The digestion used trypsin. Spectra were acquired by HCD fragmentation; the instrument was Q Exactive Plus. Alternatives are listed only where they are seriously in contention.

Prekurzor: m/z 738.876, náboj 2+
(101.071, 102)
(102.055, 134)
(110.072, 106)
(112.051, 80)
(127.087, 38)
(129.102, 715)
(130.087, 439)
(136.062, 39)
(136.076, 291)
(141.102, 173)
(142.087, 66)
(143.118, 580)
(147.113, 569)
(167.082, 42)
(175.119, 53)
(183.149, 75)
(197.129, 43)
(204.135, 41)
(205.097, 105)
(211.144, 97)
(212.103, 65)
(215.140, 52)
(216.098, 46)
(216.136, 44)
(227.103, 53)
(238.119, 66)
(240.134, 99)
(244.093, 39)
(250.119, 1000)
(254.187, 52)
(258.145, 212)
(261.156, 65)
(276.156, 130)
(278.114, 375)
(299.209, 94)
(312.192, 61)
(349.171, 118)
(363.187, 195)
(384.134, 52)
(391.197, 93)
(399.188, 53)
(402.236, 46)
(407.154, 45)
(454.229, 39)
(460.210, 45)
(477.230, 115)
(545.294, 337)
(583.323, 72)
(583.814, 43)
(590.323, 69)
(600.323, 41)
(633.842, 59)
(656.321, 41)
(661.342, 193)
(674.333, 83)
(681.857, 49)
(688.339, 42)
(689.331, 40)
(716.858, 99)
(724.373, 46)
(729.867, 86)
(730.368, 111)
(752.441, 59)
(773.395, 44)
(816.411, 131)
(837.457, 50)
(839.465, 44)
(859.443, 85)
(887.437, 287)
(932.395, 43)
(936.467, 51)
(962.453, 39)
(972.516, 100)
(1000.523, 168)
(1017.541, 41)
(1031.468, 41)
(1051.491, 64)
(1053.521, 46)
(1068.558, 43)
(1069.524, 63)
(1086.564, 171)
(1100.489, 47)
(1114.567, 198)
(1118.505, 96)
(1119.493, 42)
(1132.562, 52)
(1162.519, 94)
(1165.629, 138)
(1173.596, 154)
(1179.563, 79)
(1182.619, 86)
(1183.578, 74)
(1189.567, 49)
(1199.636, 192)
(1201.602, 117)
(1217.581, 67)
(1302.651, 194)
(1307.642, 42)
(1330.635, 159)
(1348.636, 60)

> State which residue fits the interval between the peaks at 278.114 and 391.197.
The peaks are 113.083 apart, matching leucine or isoleucine (L/I) with residue mass 113.084.

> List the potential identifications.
{"[+57.0215]-GYLNRPELNSEK": "90%"}

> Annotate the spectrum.
250.119 [a2], 129.102 [y1-H2O], 147.113 [y1], 130.087 [y1-NH3], 278.114 [b2], 136.076 [imm Y], 887.437 [b7], 258.145 [y2-H2O], 1114.567 [b9], 363.187 [y3], 1302.651 [a11], 661.342 [b5], 1199.636 [y10], 1086.564 [y9], 1000.523 [b8], 1330.635 [b11], 1173.596 [a10], 102.055 [imm E], 816.411 [y7], 276.156 [y2], 1201.602 [b10], 477.230 [y4], 730.368 [p-NH3++], 972.516 [y8], 391.197 [b3], 1182.619 [y10-NH3], 729.867 [p-H2O++], 859.443 [a7], 1183.578 [b10-H2O], 590.323 [y5], 1069.524 [y9-NH3], 227.103 [internal-PE], 681.857 [y11++], 460.210 [y4-NH3], 1068.558 [y9-H2O], 600.323 [y10++], 454.229 [internal-PELN]

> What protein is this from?
Carrier domain-containing protein (A1356_02525, A0AA91I3M2, Methylomonas koyamae), residues 1865 to 1876 (shared; other genes: 1).

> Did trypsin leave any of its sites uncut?
Zero missed sites.

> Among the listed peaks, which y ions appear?
y1, y2, y3, y4, y5, y7, y8, y9, y10 and y11.